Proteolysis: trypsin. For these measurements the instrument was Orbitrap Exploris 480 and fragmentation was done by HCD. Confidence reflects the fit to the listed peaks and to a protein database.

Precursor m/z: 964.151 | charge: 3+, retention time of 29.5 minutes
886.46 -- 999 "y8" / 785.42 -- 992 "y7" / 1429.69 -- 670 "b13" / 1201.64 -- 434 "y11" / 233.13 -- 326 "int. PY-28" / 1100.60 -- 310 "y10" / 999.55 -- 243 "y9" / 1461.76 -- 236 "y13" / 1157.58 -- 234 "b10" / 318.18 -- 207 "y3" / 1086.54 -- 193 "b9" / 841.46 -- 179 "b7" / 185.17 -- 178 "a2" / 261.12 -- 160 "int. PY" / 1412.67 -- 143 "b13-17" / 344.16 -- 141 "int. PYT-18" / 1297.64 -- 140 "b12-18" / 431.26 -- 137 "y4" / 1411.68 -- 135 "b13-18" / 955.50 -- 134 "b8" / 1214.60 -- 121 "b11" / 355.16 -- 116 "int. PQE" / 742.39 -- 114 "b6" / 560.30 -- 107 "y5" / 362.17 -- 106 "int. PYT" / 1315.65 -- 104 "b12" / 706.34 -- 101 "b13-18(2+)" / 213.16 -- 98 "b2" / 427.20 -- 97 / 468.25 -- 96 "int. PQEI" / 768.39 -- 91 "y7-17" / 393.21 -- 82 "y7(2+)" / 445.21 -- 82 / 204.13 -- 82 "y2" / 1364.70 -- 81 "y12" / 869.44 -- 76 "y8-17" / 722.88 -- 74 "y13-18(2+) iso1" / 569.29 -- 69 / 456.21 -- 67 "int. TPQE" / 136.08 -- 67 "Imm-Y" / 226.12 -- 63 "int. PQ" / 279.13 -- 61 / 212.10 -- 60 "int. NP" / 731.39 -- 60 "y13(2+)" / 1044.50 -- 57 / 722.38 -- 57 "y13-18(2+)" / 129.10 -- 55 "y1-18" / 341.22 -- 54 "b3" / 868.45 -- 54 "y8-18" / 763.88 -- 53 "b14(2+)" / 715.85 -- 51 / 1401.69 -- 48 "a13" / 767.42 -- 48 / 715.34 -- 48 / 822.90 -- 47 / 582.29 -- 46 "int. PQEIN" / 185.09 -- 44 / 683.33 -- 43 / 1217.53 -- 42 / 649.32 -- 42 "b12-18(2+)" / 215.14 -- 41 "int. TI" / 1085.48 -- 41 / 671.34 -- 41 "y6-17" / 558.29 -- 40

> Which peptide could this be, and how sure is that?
{"IVQTYHVNMAGTNPYTTITPQEINGK": 0.99}

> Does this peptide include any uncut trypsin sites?
It has none.